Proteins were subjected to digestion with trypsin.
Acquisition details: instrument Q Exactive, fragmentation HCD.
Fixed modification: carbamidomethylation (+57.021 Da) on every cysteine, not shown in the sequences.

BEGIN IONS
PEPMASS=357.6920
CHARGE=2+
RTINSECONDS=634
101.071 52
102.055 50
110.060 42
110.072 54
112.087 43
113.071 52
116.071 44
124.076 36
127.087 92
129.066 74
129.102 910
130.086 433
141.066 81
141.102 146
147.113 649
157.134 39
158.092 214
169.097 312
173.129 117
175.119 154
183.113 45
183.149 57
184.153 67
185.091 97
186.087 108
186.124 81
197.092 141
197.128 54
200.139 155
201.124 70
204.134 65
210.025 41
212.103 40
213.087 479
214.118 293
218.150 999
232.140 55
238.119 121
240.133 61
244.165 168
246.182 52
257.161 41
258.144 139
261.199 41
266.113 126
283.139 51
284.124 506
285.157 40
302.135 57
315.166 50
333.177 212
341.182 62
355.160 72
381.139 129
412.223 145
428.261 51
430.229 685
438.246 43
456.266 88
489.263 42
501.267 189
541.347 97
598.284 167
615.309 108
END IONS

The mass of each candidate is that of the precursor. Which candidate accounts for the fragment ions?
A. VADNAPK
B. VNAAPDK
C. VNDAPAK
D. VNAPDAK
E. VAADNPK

It's D: VNAPDAK. In terms of matched b and y ions, the counts are 3 for A, 6 for B, 5 for C, 8 for D and 3 for E.

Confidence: near certain, 99%
Peak labels: 218.150 = y2+, 129.102 = y1-H2O+, 430.229 = y4+, 147.113 = y1+, 284.124 = internal-APD, 213.087 = internal-PD, 130.086 = y1-NH3+, 169.097 = internal-AP, 214.118 = b2+, 158.092 = internal-NA-CO, 333.177 = y3+, 501.267 = y5+, 598.284 = y6-NH3+, 200.139 = y2-H2O+, 141.102 = internal-AP-CO, 412.223 = y4-H2O+, 197.092 = b2-NH3+, 615.309 = y6+, 186.087 = internal-NA, 185.091 = internal-PD-CO, 186.124 = a2+, 355.160 = internal-APDA, 201.124 = y2-NH3+, 283.139 = internal-NAP, 315.166 = y3-H2O+, 257.161 = a3+, 285.157 = b3+